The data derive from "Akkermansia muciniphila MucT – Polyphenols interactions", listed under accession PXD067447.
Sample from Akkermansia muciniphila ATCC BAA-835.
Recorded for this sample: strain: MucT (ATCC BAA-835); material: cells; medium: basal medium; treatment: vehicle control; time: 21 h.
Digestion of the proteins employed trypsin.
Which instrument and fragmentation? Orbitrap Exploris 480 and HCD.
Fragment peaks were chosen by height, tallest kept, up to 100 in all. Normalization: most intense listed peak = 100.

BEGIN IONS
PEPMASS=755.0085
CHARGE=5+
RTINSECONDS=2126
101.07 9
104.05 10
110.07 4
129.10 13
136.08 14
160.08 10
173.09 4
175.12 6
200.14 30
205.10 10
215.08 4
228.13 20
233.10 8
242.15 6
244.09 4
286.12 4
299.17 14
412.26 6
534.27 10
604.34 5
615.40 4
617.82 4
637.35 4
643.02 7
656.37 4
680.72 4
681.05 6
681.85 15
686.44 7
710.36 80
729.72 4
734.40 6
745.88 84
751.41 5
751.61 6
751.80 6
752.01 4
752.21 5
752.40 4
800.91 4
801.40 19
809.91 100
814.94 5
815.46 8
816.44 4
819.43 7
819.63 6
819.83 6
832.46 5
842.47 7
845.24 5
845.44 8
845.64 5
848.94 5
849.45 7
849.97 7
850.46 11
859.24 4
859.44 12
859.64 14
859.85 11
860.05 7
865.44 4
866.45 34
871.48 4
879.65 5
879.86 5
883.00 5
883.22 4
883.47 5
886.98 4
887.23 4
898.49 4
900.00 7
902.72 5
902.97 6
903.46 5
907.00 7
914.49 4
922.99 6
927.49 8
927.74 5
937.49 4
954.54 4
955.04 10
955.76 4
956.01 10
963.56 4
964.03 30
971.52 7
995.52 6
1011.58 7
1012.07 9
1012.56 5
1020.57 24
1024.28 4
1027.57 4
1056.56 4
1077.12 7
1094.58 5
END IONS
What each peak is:
y15++ 809.91
y14++ 745.88
y13++ 710.36
y16++ 866.45
a2 200.14
b18++ 964.03
b19++ 1020.57
b2 228.13
y15-NH3++ 801.40
y12++ 681.85
immonium Y 136.08
b3 299.17
immonium Q 101.07
b17++ 900.00
b20++ 1077.12
b18+++ 643.02
b4 412.26
internal-QL 242.15
p-NH3^5 751.61
y1 175.12
y17++ 922.99
b19+++ M+1 681.05
p-NH3^5 M+1 751.80
p-H2O^5 751.41
p-NH3^5 M+3 752.21
y10++ 617.82
b19+++ 680.72
y15-H2O++ 800.91
internal-DQ 244.09
p-NH3^5 M+2 752.01
immonium H 110.07
Putative peptide: NLAIIAHVDHGKTTLVDQLLQAGGAYRANQAVQER (confidence 90%)
Intensity explained: 57% | Species: Akkermansia muciniphila | Neutral mass: 3770.006 Da